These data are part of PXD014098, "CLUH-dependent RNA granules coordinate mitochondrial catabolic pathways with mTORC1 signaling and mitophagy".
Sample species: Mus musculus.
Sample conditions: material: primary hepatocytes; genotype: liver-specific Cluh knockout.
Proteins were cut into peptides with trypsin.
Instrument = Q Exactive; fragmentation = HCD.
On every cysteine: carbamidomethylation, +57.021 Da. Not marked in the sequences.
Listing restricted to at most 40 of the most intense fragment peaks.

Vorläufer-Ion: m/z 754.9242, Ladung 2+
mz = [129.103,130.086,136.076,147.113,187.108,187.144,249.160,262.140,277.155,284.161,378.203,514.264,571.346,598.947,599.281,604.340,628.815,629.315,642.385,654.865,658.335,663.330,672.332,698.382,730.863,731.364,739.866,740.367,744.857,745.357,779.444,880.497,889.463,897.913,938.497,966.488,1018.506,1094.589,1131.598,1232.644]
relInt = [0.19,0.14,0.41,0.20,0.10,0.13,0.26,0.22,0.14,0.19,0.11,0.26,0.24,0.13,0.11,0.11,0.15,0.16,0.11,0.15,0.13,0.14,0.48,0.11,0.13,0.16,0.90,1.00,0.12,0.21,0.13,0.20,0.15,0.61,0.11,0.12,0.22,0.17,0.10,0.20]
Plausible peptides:
1) LSTLDVTHAPLVDK - almost certain
PTMs: none
Formula: C67H113N17O22
Calculated mass: 1507.8246 Da
Bonds covered: 10 of 13
Marked peaks:
ion	m/z
y5	571.346
y2	262.140
y8	880.497
y1	147.113
b3-H2O	284.161
y1-H2O	129.103
y10	1094.589
y12++	654.865
y1-NH3	130.086
y7	779.444
y6	642.385
y13++	698.382
y11++	604.340
b9	938.497